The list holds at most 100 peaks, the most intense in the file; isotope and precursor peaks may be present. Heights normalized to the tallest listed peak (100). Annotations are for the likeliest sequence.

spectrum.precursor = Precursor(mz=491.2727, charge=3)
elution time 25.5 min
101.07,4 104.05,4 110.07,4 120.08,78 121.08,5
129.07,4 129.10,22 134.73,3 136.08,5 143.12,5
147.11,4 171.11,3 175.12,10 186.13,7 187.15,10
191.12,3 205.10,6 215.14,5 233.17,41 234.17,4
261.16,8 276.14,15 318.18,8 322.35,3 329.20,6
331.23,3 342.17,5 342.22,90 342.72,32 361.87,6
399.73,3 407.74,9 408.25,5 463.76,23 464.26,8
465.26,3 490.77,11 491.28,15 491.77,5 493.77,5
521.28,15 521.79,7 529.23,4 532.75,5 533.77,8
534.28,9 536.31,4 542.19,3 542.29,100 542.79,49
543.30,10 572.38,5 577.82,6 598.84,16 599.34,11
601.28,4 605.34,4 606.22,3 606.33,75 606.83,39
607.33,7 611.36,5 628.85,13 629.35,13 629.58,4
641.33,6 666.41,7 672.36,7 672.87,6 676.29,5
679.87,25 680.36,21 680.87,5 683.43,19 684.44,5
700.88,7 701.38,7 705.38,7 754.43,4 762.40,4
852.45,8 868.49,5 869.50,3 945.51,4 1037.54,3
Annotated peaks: 175.12 y1, 683.43 y6, 342.22 y6(2+), 399.73 y7(2+), 463.76 y8(2+), 521.28 y9(2+), 577.82 y10(2+), 606.33 y11(2+), 679.87 y12(2+), 261.16 b2, 318.18 b3, 666.41 y6-NH3, 233.17 a2, 143.12 GL-CO internal, 171.11 GL internal, 205.10 FG internal, 101.07 imm. Q, 120.08 imm. F, 121.08 imm. F 13C, 234.17 a2 13C, 342.72 y6(2+) 13C, 521.79 y9(2+) 13C, 606.83 y11(2+) 13C, 607.33 y11(2+) 13C2, 680.36 y12(2+) 13C, 684.44 y6 13C
Putative peptide: LFGLDQDPAAIRR [99%]
Modified residues: none
Monoisotopic mass: 1470.7943 Da
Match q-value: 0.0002
Protein: Ribosomal RNA small subunit methyltransferase H (rsmH, A0A8S0XCW9)
Residues whose order the peaks leave open: P8-R12

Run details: The sample was prepared from Acididesulfobacillus acetoxydans. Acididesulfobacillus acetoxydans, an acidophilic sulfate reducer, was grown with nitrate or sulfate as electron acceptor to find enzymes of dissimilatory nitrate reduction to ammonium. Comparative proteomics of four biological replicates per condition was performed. Sample conditions: strain: DSM 29876; material: cells; medium: anoxic basal medium with glycerol and yeast extract; time: mid-exponential phase; treatment: nitrate as electron acceptor (20 mM nitrate). Digestion protease: trypsin. Mass spectrometer: Orbitrap Exploris 480. Fragmentation method: HCD.